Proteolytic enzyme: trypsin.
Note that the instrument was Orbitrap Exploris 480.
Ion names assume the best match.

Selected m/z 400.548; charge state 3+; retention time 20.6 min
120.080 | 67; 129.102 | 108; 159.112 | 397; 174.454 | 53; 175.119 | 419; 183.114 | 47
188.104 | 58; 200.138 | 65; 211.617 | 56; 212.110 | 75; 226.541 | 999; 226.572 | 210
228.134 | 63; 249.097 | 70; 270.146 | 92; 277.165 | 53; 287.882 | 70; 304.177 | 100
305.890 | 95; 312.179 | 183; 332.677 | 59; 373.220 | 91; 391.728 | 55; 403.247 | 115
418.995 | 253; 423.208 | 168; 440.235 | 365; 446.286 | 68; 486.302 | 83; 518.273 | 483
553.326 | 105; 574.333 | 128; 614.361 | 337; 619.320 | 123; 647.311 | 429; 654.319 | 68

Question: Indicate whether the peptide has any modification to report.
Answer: No, nothing to report.

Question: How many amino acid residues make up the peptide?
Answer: 9 residues long.

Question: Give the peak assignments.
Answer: 120.080 = immonium F | 175.119 = y1 | 212.110 = y3-17^2 | 277.165 = y4^2 | 304.177 = b2 | 312.179 = y2 | 332.677 = y5-18^2 | 403.247 = b3 | 423.208 = y3-17 | 440.235 = y3 | 518.273 = b4 | 553.326 = y4 | 619.320 = a5 | 647.311 = b5

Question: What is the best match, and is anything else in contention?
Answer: RFVDELQHR - high, 99%

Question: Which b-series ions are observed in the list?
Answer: b2, b3, b4 and b5.

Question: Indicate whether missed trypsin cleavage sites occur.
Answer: Yes, 1; the enzyme did not cut after R1.

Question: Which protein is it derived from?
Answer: fumarate reductase (NADH) (DAEQUDRAFT_730877, A0A165MPK2, Daedalea quercina), residues 282 to 290 (not unique: other genes encoding it, 1).